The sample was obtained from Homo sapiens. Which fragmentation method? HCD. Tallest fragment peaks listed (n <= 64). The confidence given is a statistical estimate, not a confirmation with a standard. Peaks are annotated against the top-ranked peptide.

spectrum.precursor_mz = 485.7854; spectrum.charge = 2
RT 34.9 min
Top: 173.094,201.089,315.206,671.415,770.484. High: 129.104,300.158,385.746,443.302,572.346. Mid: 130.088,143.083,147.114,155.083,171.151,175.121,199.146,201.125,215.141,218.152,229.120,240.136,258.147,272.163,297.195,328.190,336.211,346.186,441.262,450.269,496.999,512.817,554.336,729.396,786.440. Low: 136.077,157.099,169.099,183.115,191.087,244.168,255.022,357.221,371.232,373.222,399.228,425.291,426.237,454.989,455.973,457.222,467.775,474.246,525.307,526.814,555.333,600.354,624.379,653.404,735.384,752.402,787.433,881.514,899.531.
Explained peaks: 129.104 y1-H2O+, 130.088 y1-NH3+, 147.114 y1+, 169.099 int. PA, 171.151 int. VV-CO, 173.094 a2+, 199.146 int. VV, 201.089 b2+, 201.125 y2-NH3+, 218.152 y2+, 229.120 int. EV, 240.136 int. EK-H2O, 258.147 int. EK, 272.163 a3+, 297.195 y3-H2O+, 300.158 b3+, 315.206 y3+, 328.190 int. EVV, 336.211 y6++, 371.232 a4+, 385.746 y7++, 399.228 b4+, 425.291 y4-H2O+, 426.237 int. EKPA, 441.262 y8-H2O++, 443.302 y4+, 450.269 y8++, 554.336 y5-H2O+, 572.346 y5+, 653.404 y6-H2O+, 671.415 y6+, 770.484 y7+, 881.514 y8-H2O+, 899.531 y8+
Top candidate: AEVVEKPAK (0.99)
PTMs: none | Formula: C43H75N11O14 | Calculated monoisotopic mass: 969.5495 Da | Error: +6.9 ppm | Species: Homo sapiens | Neutral mass: 969.556 Da